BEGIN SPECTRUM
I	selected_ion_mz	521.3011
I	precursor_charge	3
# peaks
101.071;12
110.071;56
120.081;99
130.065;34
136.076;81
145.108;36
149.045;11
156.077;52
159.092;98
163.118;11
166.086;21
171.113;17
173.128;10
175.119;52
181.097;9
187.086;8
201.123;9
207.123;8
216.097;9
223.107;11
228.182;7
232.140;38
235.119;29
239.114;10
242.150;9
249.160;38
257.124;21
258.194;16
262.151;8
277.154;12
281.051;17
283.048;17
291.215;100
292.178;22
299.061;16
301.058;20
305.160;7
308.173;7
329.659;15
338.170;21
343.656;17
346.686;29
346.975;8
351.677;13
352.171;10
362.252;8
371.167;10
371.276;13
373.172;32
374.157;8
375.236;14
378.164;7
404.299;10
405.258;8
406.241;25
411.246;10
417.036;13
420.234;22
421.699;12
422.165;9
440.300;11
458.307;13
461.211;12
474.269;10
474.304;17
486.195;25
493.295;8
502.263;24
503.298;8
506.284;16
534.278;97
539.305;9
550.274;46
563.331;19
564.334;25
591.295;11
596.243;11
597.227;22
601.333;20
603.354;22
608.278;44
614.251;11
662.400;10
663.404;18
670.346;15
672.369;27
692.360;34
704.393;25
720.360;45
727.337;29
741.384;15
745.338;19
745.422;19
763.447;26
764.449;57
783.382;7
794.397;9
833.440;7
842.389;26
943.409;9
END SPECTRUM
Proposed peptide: [+144.1021]-ILTTDGLTEVISR
Confidence: 90%
Chemical formula: C65[13C]3H120N17[15N]O23; Calculated monoisotopic mass: 1560.8845 Da; Explained intensity: 9%; Bonds covered: 8 of 12; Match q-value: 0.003; Protein's organism: Mus musculus; Measured neutral mass: 1560.881 Da
Peak assignments:
ion	m/z
y1	175.119
y2	262.151
y3	375.236
y4	474.304
y6	704.393
b1	258.194
b2	371.276
b6	745.422
cleaved tag	145.108

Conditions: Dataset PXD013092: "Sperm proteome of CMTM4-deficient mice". Sampled organism(s): Mus musculus. Recorded for this sample: material: sperm; itraq mix: Cmtm4 knockout and wild type. The proteins had been digested by trypsin. The mass spectrometer used for acquisition was Q Exactive.